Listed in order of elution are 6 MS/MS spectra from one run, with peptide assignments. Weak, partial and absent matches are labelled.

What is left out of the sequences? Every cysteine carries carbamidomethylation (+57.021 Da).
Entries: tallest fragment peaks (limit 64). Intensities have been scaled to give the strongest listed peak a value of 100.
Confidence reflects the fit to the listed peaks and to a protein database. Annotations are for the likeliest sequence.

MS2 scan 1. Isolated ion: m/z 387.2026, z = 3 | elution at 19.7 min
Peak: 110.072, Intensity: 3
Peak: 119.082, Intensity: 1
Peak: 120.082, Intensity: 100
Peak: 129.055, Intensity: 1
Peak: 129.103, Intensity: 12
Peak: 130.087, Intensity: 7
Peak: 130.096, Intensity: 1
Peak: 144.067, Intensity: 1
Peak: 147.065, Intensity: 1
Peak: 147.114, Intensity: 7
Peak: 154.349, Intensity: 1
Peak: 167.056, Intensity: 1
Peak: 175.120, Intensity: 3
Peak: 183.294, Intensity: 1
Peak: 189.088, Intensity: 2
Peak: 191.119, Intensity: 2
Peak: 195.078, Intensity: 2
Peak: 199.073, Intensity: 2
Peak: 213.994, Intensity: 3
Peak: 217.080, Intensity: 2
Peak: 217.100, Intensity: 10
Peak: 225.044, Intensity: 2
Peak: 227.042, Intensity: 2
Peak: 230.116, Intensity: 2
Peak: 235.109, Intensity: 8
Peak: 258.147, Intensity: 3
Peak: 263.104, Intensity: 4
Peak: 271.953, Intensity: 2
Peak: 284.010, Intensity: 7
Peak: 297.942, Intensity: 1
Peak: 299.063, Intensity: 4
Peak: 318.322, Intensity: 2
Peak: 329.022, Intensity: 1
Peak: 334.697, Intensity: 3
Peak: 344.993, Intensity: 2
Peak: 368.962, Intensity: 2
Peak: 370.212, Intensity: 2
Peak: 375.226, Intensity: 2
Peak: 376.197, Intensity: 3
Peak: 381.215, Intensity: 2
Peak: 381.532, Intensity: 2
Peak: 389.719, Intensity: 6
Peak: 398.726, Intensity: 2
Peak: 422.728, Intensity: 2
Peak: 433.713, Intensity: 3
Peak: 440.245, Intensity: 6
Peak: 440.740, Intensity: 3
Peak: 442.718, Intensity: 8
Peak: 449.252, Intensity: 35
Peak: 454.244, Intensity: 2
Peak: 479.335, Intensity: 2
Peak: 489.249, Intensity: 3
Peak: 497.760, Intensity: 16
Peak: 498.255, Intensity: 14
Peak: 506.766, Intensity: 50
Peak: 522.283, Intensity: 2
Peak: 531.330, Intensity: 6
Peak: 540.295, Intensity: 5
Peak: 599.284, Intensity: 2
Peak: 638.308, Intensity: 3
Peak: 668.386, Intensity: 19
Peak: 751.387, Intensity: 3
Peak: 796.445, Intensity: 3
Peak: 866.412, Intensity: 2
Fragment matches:
120.082: Imm-F
506.766: y8++
449.252: y7++
668.386: y5
497.760: y8-H2O++
498.255: y8-NH3++
129.103: y1-H2O
235.109: a2
130.087: y1-NH3
147.114: y1
389.719: y6-H2O++
531.330: y4
440.245: y7-H2O++
263.104: b2
334.697: y5++
440.740: y7-NH3++
110.072: Imm-H
796.445: y6
258.147: y2-H2O
230.116: int. TQ
522.283: int. HRVE
398.726: y6++
375.226: y3
First choice: FDTQHRVEK (prob. 99%)
Calculated mass: 1158.5782 Da
Precursor neutral mass: 1158.586 Da
Residues the ladder does not order: V7-E8

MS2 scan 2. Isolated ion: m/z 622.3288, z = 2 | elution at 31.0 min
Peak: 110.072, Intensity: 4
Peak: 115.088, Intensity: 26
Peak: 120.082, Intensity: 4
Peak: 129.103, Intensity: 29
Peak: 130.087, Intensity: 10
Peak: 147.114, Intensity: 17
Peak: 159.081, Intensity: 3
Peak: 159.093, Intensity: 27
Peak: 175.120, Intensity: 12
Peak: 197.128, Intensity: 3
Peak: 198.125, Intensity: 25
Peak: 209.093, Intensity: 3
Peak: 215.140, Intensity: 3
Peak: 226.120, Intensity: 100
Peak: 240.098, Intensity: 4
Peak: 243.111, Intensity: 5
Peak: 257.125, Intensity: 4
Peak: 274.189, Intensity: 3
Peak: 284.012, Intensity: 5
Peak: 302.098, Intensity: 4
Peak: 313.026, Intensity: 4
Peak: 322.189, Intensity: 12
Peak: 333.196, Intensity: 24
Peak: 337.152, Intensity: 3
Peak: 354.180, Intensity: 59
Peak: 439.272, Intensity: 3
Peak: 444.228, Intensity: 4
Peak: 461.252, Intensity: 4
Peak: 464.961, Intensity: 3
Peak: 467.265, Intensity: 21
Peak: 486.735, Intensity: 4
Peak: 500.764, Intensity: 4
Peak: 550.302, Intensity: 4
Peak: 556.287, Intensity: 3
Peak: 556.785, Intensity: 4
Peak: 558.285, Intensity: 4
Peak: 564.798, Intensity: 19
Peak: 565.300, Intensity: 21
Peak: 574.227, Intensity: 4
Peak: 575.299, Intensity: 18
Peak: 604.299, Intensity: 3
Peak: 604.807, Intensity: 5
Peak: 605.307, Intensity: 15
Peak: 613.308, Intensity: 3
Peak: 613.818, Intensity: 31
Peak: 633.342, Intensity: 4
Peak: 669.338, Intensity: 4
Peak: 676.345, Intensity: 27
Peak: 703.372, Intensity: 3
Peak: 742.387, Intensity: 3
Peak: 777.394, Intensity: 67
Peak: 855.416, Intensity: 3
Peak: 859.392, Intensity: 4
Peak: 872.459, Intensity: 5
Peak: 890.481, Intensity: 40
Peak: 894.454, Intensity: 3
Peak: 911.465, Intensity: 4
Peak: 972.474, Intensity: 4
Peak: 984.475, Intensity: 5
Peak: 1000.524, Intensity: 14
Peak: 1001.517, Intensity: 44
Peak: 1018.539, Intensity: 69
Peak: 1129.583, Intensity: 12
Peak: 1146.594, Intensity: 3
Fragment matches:
226.120: b2
1018.539: y8
777.394: y6
354.180: b3
1001.517: y8-NH3
890.481: y7
613.818: parent-NH3++
129.103: y1-H2O
676.345: y5
159.093: Imm-W
198.125: a2
333.196: y2
565.300: y9-H2O++ 13C
467.265: b4
564.798: y9-H2O++
575.299: y4
147.114: y1
1000.524: y8-H2O
130.087: y1-NH3
243.111: int. NQ
911.465: b8
257.125: int. QQ
550.302: b5-H2O
500.764: y8-H2O++
444.228: y3-NH3
461.252: y3
1146.594: y9
439.272: a4
215.140: int. IT
197.128: int. IT-H2O
209.093: b2-NH3
337.152: b3-NH3
First choice: PQQITTNQWK (prob. 99%)
Calculated mass: 1242.6357 Da
Precursor neutral mass: 1242.643 Da
Residues the ladder does not order: none

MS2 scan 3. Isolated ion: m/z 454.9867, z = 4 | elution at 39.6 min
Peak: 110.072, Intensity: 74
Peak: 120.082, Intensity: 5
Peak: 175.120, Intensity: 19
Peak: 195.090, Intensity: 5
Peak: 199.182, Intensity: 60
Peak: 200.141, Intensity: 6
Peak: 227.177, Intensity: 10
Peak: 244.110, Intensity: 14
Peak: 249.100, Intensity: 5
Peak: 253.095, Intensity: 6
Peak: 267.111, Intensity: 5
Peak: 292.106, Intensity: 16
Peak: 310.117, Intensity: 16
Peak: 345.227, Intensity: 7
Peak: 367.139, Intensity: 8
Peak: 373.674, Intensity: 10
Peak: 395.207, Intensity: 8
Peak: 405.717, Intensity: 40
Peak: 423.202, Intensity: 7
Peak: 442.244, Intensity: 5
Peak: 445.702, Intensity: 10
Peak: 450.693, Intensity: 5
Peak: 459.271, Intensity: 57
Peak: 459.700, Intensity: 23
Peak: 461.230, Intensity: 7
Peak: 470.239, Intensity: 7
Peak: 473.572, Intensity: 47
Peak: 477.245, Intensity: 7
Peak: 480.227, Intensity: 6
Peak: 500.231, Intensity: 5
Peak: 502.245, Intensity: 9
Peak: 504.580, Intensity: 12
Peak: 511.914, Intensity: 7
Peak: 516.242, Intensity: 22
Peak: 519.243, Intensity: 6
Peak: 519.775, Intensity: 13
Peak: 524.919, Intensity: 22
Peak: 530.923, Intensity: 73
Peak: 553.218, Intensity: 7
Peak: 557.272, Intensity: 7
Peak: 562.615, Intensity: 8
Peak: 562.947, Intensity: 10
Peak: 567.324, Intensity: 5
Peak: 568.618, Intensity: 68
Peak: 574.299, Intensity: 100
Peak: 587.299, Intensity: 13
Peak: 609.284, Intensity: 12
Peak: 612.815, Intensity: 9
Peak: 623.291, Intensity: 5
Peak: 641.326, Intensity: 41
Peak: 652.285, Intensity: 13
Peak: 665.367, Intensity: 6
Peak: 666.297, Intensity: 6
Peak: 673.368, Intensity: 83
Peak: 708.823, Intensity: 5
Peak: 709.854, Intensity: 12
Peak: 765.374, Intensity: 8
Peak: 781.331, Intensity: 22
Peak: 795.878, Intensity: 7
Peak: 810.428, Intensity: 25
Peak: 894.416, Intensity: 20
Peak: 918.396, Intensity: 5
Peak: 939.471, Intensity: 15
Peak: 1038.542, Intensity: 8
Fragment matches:
574.299: y5
673.368: y6
110.072: Imm-H
530.923: y14+++
568.618: y15+++
199.182: a2
459.271: y4
473.572: y12+++
641.326: y11++
405.717: y7++
810.428: y7
175.120: y1
310.117: int. GDH
939.471: y8
244.110: int. GW
519.775: y9++
709.854: y12++
227.177: b2
612.815: y10++
367.139: int. GDHG
1038.542: y9
423.202: int. LGDH
511.914: y13+++
345.227: y3
557.272: y5-NH3
470.239: y8++
461.230: y8-H2O++
795.878: y14++
253.095: int. DH
195.090: int. HG
267.111: int. EH
249.100: int. EH-H2O
442.244: y4-NH3
First choice: LLGDHGWVEHVDNGIR (prob. 99%)
Calculated mass: 1815.9016 Da
Precursor neutral mass: 1815.918 Da
Residues the ladder does not order: G14-I15

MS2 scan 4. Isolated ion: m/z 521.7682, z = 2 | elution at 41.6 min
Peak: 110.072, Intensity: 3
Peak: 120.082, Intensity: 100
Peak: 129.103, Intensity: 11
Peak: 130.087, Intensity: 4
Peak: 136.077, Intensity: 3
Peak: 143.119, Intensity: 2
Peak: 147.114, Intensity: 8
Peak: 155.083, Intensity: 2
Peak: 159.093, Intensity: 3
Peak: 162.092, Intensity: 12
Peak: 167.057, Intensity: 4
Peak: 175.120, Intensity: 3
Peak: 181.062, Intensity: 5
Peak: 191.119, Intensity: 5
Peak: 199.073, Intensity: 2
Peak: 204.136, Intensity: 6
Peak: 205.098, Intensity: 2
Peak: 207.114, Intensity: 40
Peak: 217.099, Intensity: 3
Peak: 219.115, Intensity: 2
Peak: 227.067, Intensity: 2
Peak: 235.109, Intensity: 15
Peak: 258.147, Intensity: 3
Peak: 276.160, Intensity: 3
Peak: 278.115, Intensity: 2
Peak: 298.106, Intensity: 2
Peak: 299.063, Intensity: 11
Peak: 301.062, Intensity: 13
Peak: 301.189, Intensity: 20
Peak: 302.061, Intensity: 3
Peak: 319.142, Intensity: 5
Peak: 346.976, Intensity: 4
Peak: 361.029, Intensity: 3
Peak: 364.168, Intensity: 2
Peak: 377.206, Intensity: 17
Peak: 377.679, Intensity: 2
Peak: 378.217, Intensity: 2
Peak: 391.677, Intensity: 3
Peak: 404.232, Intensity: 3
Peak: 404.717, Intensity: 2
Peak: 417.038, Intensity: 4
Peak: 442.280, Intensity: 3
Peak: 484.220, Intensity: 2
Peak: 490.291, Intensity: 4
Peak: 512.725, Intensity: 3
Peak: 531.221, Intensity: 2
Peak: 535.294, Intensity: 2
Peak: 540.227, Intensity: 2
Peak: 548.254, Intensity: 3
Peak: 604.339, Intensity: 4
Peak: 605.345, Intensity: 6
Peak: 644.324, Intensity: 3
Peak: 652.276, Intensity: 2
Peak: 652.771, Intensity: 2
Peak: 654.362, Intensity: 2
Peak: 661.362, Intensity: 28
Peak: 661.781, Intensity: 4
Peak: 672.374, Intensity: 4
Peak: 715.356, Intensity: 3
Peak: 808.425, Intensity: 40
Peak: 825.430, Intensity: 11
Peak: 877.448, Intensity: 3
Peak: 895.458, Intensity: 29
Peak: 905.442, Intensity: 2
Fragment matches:
120.082: Imm-F
207.114: a2
808.425: y7
895.458: y8
661.362: y6
377.206: y3
235.109: b2
129.103: y1-H2O
147.114: y1
319.142: int. FGN
604.339: y5
490.291: y4
130.087: y1-NH3
877.448: y8-H2O
258.147: y2-H2O
217.099: b2-H2O
276.160: y2
644.324: y6-NH3
205.098: int. FG
404.717: y7++
364.168: b3-H2O
First choice: FSFGNITEK (prob. 99%)
Calculated mass: 1041.5131 Da
Precursor neutral mass: 1041.522 Da
Residues the ladder does not order: none

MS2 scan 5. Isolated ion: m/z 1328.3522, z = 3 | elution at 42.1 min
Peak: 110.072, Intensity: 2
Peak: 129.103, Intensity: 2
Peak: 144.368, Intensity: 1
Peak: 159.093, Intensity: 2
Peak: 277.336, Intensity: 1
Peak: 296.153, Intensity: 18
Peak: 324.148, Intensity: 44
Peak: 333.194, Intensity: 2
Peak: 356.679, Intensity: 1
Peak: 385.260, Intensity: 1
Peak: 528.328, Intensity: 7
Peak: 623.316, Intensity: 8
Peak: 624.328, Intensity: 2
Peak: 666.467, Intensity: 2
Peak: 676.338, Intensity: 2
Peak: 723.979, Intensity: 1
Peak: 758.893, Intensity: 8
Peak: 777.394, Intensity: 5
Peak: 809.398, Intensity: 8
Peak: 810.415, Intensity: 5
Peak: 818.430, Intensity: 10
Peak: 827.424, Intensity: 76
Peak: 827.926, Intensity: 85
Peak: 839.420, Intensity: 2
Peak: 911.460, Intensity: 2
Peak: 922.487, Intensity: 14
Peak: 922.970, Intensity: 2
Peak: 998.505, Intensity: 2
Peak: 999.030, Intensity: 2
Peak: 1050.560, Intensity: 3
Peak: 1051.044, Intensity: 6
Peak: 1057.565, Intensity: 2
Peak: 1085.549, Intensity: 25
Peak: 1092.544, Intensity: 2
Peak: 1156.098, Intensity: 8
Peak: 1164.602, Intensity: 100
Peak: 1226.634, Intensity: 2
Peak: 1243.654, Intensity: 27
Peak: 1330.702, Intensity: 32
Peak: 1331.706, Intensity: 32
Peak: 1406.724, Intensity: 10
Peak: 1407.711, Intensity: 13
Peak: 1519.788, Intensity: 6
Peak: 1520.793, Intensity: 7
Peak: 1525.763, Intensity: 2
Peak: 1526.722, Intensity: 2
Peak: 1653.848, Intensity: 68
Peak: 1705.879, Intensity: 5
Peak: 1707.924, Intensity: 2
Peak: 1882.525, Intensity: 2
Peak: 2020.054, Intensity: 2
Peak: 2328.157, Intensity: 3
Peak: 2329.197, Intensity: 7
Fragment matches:
1164.602: y18++
1243.654: y10
1406.724: y11
1156.098: y18-NH3++
1520.793: y12 13C
1519.788: y12
1705.879: y13
777.394: y6
2328.157: y18
1050.560: y16++
676.338: y5
159.093: Imm-W
1226.634: y10-NH3
333.194: y2
110.072: Imm-H
129.103: y1-H2O
First choice: VESFPGKNLQALGVSKVEKEHWLYPQQITTNQWK (prob. 60%)
Precursor neutral mass: 3982.035 Da

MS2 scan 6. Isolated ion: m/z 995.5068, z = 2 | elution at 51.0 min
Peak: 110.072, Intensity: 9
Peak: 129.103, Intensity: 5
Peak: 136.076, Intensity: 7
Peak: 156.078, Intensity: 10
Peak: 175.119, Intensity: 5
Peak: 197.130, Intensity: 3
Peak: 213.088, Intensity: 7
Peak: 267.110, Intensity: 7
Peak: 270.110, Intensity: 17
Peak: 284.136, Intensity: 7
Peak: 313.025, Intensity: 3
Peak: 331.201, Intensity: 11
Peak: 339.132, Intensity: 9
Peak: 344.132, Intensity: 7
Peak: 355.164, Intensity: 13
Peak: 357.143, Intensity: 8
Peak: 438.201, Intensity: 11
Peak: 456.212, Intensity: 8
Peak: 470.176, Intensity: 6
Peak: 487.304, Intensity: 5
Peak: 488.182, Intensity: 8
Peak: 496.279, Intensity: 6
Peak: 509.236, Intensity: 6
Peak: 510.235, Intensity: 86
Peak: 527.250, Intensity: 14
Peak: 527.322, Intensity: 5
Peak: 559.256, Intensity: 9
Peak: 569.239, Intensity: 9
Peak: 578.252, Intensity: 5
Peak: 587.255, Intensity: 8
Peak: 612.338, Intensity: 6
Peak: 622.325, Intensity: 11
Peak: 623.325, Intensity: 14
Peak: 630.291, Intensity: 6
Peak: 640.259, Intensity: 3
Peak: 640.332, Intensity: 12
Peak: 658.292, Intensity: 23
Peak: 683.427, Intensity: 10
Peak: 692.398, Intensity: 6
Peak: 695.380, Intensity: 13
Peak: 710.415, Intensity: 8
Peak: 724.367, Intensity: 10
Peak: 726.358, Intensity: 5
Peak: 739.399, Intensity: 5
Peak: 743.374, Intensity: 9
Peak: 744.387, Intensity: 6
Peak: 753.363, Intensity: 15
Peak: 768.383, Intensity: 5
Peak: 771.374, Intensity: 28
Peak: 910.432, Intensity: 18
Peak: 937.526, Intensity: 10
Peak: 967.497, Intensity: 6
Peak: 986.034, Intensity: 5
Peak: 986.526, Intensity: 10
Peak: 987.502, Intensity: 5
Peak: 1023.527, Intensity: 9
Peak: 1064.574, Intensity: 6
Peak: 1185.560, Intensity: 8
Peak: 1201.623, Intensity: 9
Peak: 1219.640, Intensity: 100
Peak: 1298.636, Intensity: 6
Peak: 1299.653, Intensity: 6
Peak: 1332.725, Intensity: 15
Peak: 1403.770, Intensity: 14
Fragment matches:
1219.640: y11
510.235: y4
771.374: b8
658.292: b7
910.432: y8
270.110: int. PDG
753.363: b8-H2O
1332.725: y12
527.250: int. PDGSVA
1403.770: y13
623.325: y5
355.164: int. PEQ
724.367: y6
156.078: y1
569.239: b6-H2O
110.072: Imm-H
1023.527: y9
559.256: a6
1201.623: y11-H2O
456.212: int. PDGSV
488.182: b5
357.143: int. PDGS
587.255: b6
213.088: int. PD
267.110: y2-NH3
284.136: y2
344.132: b3
496.279: int. PVLGE
630.291: a7
470.176: b5-H2O
967.497: b10
197.130: int. PV
First choice: MPDGSVALPVLGETLPEQH (prob. 99%)
Calculated mass: 1988.9877 Da
Precursor neutral mass: 1988.999 Da
Residues the ladder does not order: M1-D3, G4-S5, P9-V10, G12-E13, P16-E17

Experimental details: The sample analysed here came from Homo sapiens. MS2 fragmentation method: HCD.